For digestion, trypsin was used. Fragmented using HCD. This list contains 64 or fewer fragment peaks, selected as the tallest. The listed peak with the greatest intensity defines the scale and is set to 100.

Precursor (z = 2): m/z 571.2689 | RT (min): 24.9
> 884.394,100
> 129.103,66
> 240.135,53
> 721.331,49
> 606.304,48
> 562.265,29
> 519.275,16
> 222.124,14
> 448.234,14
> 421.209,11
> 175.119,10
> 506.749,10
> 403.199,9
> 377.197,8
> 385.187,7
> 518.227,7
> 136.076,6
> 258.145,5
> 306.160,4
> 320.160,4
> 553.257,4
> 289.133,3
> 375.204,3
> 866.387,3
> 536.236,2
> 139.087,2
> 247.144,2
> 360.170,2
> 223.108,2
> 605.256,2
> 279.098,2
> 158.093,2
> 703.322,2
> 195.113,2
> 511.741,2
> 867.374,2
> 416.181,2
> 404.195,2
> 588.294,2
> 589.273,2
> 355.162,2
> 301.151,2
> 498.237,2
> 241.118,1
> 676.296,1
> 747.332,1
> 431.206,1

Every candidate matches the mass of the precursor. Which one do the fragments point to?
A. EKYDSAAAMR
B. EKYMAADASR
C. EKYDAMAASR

A, EKYDSAAAMR. b and y ion matches: 12 for A, 6 for B and 8 for C.

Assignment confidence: very high
Fragment assignments:
| m/z | ion |
|---|---|
| 136.076 | immonium Y |
| 158.093 | y1-NH3 |
| 175.119 | y1 |
| 240.135 | b2-H2O |
| 241.118 | b2-NH3 |
| 258.145 | b2 |
| 279.098 | int(YD) |
| 289.133 | y2-NH3 |
| 301.151 | int(SAAA) |
| 306.160 | y2 |
| 360.170 | y3-NH3 |
| 377.197 | y3 |
| 403.199 | b3-H2O |
| 421.209 | b3 |
| 431.206 | y4-NH3 |
| 448.234 | y4 |
| 498.237 | y9-NH3++ |
| 506.749 | y9++ |
| 518.227 | b4-H2O |
| 519.275 | y5 |
| 536.236 | b4 |
| 562.265 | precursor-H2O++ |
| 588.294 | y6-H2O |
| 589.273 | y6-NH3 |
| 605.256 | b5-H2O |
| 606.304 | y6 |
| 676.296 | b6-H2O |
| 703.322 | y7-H2O |
| 721.331 | y7 |
| 747.332 | b7-H2O |
| 866.387 | y8-H2O |
| 867.374 | y8-NH3 |
| 884.394 | y8 |